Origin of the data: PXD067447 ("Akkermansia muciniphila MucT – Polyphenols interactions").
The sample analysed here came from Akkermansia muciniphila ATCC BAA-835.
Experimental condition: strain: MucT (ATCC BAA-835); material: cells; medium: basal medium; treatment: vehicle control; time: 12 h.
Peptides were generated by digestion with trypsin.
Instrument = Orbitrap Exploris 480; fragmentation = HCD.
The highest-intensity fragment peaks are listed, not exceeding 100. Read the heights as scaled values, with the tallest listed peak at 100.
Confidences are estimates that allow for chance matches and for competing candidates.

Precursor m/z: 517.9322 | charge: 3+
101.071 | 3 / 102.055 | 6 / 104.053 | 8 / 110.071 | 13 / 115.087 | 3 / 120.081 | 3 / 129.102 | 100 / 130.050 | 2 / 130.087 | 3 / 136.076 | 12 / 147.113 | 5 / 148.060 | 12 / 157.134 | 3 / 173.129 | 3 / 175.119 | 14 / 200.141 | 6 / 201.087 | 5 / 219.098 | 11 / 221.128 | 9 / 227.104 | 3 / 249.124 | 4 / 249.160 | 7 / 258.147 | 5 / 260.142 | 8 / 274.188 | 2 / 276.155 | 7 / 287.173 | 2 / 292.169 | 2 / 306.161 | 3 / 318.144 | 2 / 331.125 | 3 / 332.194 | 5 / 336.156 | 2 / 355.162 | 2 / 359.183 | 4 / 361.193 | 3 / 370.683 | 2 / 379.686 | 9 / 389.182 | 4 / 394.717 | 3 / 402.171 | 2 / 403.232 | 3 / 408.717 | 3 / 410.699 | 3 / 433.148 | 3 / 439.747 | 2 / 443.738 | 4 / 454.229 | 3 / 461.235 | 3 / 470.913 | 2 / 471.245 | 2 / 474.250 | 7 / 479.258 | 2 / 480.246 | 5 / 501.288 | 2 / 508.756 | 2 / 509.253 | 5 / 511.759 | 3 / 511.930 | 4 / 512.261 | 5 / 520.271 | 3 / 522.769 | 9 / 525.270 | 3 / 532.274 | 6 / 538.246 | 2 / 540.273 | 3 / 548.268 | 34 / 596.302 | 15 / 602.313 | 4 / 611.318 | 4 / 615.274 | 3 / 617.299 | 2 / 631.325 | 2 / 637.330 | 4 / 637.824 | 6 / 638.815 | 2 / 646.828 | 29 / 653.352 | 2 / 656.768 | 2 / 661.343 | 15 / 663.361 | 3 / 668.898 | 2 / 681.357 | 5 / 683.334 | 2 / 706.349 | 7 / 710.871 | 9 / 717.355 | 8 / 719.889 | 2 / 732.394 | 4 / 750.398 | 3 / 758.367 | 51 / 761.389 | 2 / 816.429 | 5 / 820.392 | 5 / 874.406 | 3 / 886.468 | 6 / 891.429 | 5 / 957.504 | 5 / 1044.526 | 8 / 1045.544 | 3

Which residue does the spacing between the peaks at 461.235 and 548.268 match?
The separation is 87.033, consistent with serine (S) at residue mass 87.032.

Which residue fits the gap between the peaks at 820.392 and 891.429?
Gap of 71.037 observed, consistent with residue mass 71.037 for alanine (A).

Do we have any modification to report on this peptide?
None.

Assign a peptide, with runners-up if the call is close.
* YLKGDENAISENAK [0.90]

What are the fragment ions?
| m/z | ion |
|---|---|
| 129.102 | y1-H2O |
| 548.268 | y5 |
| 661.343 | y6 |
| 136.076 | Imm-Y |
| 249.160 | a2 |
| 706.349 | b6 |
| 200.141 | y2-H2O |
| 102.055 | Imm-E |
| 147.113 | y1 |
| 891.429 | b8 |
| 820.392 | b7 |
| 512.261 | prec-NH3+++ |
| 332.194 | y3 |
| 511.930 | prec-H2O+++ |
| 732.394 | y7 |
| 461.235 | y4 |
| 410.699 | b7++ |
| 874.406 | b8-NH3 |
| 130.087 | y1-NH3 |

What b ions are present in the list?
b6, b7 and b8.

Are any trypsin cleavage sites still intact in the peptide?
n = 1; after K3.

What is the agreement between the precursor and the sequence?
The m/z should be 517.9265 in theory, so the error is +11.0 ppm.

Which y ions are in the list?
y1, y3, y4, y5, y6 and y7.